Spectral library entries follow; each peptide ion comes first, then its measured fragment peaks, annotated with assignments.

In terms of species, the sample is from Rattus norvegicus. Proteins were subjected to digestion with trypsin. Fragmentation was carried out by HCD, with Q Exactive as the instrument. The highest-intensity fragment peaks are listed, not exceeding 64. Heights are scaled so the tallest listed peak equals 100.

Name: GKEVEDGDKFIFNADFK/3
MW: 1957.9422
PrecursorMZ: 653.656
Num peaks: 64
147.076 9
147.113 36 y1+
155.081 10
157.061 13
157.134 10
169.097 13 b2-NH3+
169.134 30
175.119 26
181.097 15
183.113 16
185.165 10
186.123 27 b2+
197.129 65
199.180 15
201.124 31
215.139 100
223.108 18
225.123 32
226.121 15
227.176 10
229.119 12
232.141 76
233.166 10
243.133 36
245.096 13
251.150 10
261.157 11
280.166 12
294.144 12
294.181 49 y2+
297.156 12 b3-H2O+
298.177 9
300.791 10
312.155 17
315.166 18 b3+
347.168 13
354.167 15
381.177 10
399.186 9
444.219 54
474.253 10
591.291 11
592.287 11
594.287 14 y5+
671.344 10
692.335 40
693.341 46
741.357 29 y6+
761.419 11
791.401 12
792.407 14
801.435 12
854.437 22 y7+
888.457 36
889.459 98
976.500 26
1001.498 17
1002.515 11
1017.491 11
1031.491 13
1061.587 25
1062.533 15
1063.524 58
1217.682 13
Chance of being right: 0.99

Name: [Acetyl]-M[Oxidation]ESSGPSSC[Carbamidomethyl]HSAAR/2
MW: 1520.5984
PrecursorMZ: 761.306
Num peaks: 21
175.119 18 y1+
190.053 100 b1+
213.964 15
215.333 12
255.097 17 b2-CH4SO+
319.097 26 b2+
350.642 11
388.112 12 b3-H2O+
404.243 16
498.217 11
519.273 14
701.313 17 y6+
743.407 14
788.337 12 y7+
972.427 46 y9+
1029.449 49 y10+
1030.438 15
1116.490 29 y11+
1203.514 16 y12+
1332.546 16 y13+
1461.932 13
Chance of being right: 0.99

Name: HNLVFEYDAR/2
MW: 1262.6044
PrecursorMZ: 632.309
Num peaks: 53
141.102 16
143.118 28
147.113 32
153.066 12
155.082 17
158.093 20 y1-NH3+
159.091 19
166.086 13
169.097 20
169.134 13
175.119 93 y1+
185.165 12
187.108 54
191.081 17
207.090 23
207.113 17
213.093 28
215.103 38
225.078 13
228.609 13
242.152 19
244.166 24
246.155 100 y2+
252.109 93 b2+
272.172 19
300.809 23
309.097 11
316.126 11
322.156 24
347.183 35 b3-H2O+
350.150 17
365.193 24 b3+
375.235 18
381.154 16
464.264 12 b4+
490.261 13
513.966 13
561.299 21
615.323 12
618.345 14
645.409 13
689.361 32
744.363 33
800.363 59 y6+
817.428 15
899.427 35 y7+
904.452 54
930.452 29
1012.516 37 y8+
1051.518 19
1064.482 13
1093.507 22
1126.547 53 y9+
Chance of being right: 0.99

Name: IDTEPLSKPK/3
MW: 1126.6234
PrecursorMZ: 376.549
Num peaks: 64
140.071 13
143.045 8
144.066 25
145.061 19
147.112 59 y1+
154.090 8
157.098 15
157.134 18
158.093 12
169.098 8
170.061 9
173.056 18
173.129 10
175.119 46
183.113 13
183.150 22
185.092 10
186.124 8
188.115 9
189.087 33
199.072 65
199.181 21
201.124 40 a2+
203.103 29
204.135 47
209.093 17
211.146 17
213.087 10
216.134 34
217.082 25
223.155 9
226.118 33
226.155 16 y2-H2O+
227.103 10
229.119 18 b2+
231.098 16
244.133 12
244.167 73 y2+
248.161 16
251.102 8
262.151 20
263.109 9
277.083 9
279.099 8
298.178 18 PLS internal
300.119 10
300.792 12
312.158 10 b3-H2O+
328.112 30
335.150 53
335.218 14 y6++
341.124 13
367.199 16
372.262 8 y3+
423.225 10
426.270 27 PLSK internal
450.177 18
459.293 41 y4+
480.209 8
482.224 25
526.251 14
572.376 25 y5+
597.244 55
669.427 100 y6+
Chance of being right: 0.99